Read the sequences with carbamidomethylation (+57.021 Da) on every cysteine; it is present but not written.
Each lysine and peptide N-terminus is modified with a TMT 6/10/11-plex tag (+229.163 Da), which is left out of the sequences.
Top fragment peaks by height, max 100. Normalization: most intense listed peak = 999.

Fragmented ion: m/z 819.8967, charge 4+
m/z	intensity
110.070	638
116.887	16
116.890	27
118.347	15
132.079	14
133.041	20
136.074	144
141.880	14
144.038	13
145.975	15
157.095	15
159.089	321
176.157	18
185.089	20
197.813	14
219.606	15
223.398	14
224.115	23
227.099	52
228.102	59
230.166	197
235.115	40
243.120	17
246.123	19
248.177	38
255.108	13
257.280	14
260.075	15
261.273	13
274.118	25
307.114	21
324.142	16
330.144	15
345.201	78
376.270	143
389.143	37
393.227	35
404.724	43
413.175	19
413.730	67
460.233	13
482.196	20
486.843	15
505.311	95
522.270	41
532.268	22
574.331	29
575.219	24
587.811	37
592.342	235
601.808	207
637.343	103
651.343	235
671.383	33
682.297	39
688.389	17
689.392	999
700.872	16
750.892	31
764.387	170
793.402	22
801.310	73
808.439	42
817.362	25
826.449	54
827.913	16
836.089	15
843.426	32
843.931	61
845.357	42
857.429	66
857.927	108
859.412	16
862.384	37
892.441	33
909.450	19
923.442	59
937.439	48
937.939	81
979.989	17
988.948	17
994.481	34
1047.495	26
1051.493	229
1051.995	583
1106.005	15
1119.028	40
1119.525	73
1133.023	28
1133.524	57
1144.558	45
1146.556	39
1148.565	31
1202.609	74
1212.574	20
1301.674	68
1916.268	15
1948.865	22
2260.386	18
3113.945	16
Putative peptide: YECYKVPEWCLDYWHPSEK
Conf.: high
Molecular formula: C144[13C]12H221N30[15N]3O40S2
Theoretical neutral mass: 3275.6029 Da
Mass error: -13.8 ppm
Explained intensity: 72%
Bond coverage: 16 of 18
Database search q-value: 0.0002
From protein: NADH dehydrogenase [ubiquinone] 1 beta subcomplex subunit 9 (Ndufb9, Q9CQJ8)
Protein positions: 94-112
Protein's organism: Mus musculus
Assignments: y_4 at 689.39; H immonium at 110.07; W immonium at 159.09; b_6++ at 651.34; y_3 at 592.34; b_12++ at 1051.49; b_5++ at 601.81; whole tag at 230.17; b_8++ at 764.39; Y immonium at 136.07; y_1 at 376.27; b_9++ isotope at 857.93; y_2 at 505.31; b_10++ isotope at 937.94; y_4++ at 345.20; b_5 at 1202.61; PEWCLD internal at 801.31; b_6 at 1301.67; y_5++ at 413.73; b_9++ at 857.43; b_13++ isotope at 1133.52; y_5 at 826.45; PE internal at 227.10; b_10++ at 937.44; y_5-H2O++ at 404.72; b_4 at 845.36; y_5-H2O at 808.44; b_2 at 522.27; HP internal at 235.12; b_3 at 682.30; CLD internal at 389.14; b_1 at 393.23; y_4-H2O at 671.38; y_3-H2O at 574.33; b_13++ at 1133.02; CL internal at 274.12; a_4 at 817.36; WCLD internal at 575.22; PS internal at 185.09; C(cam) immonium at 133.04; PEW internal at 413.18; CL-CO internal at 246.12; WH internal at 324.14; PS-CO internal at 157.10

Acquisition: The biological source of the sample is Mus musculus. The sample: run type: fraction series; material: striatum; mixed conditions: vehicle + L-dopa and sitagliptin + L-dopa; fraction: fraction 07. Enzymatic digestion was performed using trypsin. Spectra from Orbitrap Exploris 240, fragmentation method HCD.